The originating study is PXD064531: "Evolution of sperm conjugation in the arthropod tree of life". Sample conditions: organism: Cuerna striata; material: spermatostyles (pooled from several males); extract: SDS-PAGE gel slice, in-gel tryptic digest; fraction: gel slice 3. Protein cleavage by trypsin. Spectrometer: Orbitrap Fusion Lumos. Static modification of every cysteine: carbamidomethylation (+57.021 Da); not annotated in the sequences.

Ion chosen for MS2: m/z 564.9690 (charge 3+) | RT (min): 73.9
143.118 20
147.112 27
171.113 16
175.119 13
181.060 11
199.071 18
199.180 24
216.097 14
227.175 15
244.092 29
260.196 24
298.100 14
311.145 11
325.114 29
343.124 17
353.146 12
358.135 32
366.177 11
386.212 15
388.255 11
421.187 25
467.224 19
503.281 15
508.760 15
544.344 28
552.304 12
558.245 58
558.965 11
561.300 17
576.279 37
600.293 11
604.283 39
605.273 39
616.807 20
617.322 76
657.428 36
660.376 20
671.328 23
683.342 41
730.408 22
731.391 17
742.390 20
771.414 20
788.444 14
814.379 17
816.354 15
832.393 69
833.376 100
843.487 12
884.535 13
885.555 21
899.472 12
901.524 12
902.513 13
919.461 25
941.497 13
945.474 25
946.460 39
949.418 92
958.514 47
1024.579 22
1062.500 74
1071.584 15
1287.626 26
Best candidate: QEQVHIDLLNDQLK
Confidence: almost certain, 99%
Modifications: none
Molecular formula: C73H121N21O25
Intensity explained: 38%
Cleavages seen: 8 of 13
Order not shown by the fragments: Q1-I6
Interpreted peaks: y1 at 147.112, y2 at 260.196, int. NDQ at 358.135, int. HID at 366.177, y3 at 388.255, b4-H2O at 467.224, y4 at 503.281, parent-H2O+++ at 558.965, y5-NH3 at 600.293, b5-H2O at 604.283, y5 at 617.322, y6 at 730.408, b7-H2O at 832.393, b7-NH3 at 833.376, y7 at 843.487, y8-NH3 at 941.497, b8-H2O at 945.474, b8-NH3 at 946.460, y8 at 958.514, b11-H2O at 1287.626
Probably mixed in: ESGSVGLLDYIHCNK/3 at m/z 564.61, with y3 at 421.187, y4 at 558.245, y5 at 671.328, y7 at 949.418, y8 at 1062.500